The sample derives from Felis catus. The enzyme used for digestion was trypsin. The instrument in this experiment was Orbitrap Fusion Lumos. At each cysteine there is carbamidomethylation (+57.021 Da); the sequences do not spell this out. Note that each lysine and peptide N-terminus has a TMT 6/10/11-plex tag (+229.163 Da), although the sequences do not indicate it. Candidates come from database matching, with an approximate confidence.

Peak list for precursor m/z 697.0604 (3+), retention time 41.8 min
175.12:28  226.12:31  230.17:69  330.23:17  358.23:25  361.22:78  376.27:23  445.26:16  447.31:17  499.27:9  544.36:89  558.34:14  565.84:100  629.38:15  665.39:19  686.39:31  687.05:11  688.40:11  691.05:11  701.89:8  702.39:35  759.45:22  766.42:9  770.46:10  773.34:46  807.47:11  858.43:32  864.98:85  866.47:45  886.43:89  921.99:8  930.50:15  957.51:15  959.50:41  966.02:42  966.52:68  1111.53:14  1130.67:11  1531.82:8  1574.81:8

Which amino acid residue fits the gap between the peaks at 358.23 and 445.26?
With a residue mass of 87.03, serine (S) matches the gap of 87.03.

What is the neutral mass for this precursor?
2088.159 Da. Working: subtract the proton mass 1.00728 from the m/z, then multiply by 3.

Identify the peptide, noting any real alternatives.
QSIAGSADSKPIDVSR
Confidence: 99%
Runners-up: none

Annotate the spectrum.
175.12 y1 | 230.17 cleaved tag | 330.23 a1 | 358.23 b1 | 361.22 y3 | 445.26 b2 | 558.34 b3 | 565.84 y8 2+ | 629.38 b4 | 686.39 y6 | 691.05 precursor-H2O 3+ | 702.39 b10 2+ | 766.42 y13 2+ | 807.47 b12 2+ | 864.98 b13 2+ | 866.47 y15 2+ | 959.50 b8 | 1130.67 y8 | 1531.82 y13